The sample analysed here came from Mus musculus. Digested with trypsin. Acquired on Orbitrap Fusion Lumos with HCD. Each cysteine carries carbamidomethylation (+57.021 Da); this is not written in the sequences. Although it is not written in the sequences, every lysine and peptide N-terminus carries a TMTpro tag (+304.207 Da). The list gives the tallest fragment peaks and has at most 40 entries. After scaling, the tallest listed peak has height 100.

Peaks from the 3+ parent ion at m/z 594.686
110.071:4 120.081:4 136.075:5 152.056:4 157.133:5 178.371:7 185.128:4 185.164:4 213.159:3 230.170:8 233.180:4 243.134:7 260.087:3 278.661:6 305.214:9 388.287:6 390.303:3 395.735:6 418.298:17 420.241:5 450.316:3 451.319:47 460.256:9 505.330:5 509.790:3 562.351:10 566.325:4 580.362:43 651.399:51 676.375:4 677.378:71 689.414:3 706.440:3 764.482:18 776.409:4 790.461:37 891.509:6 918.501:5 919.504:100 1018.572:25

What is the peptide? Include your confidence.
ISGDLEVLAEK
Match confidence: 0.99
Could also be: nothing close

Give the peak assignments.
y1+ 451.319 | y2+ 580.362 | y3+ 651.399 | y4+ 764.482 | b1+ 418.298 | b2+ 505.330 | b3+ 562.351 | b4+ 677.378 | b5+ 790.461 | b6+ 919.504 | b7+ 1018.572 | a1+ 390.303 | a6+ 891.509 | internal-LA-CO 157.133 | internal-LA 185.128 | internal-VL-CO 185.164 | internal-VL 213.159 | internal-LE 243.134 | internal-SGD 260.087 | cleaved tag 305.214